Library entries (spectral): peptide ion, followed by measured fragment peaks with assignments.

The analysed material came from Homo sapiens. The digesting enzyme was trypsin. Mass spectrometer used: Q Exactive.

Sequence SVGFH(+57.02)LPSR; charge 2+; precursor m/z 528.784
101.071:88
102.055:109
110.072:741 "imm H"
112.087:124 "imm R-NH3"
114.091:40
120.081:367 "imm F"
129.102:719
130.087:170
136.076:181
147.113:262
152.082:43
159.091:64
159.113:870 "a2"
167.093:264
170.060:78
175.119:458 "y1"
177.103:36
180.076:41
183.149:69
187.108:340 "b2"
195.090:58
195.113:71
203.102:37
217.278:326
239.114:159
244.129:266 "b3"
251.151:42
258.145:91
278.153:71
294.182:79
305.760:44
308.171:73 "H(+57.02)L internal"
333.687:170 "y5++"
352.195:73
359.204:613 "y3"
363.201:75
399.177:105 "GFH(+57.02) internal"
400.254:35
419.118:78
435.731:209 "y7++"
442.277:36
447.115:62
454.274:67 "y4-H2O"
463.246:75
463.744:76
472.288:1000 "y4"
500.261:124
511.291:269
512.262:39 "GFH(+57.02)L internal"
526.173:75
554.164:101
556.171:81
557.282:92 "a5"
582.293:70
584.176:41
585.275:151 "b5"
609.341:83
617.809:42
666.366:310 "y5"
670.368:43 "a6"
674.353:71
698.356:81 "b6"
813.435:64 "y6"
870.459:371 "y7"
Confidence: high, 90%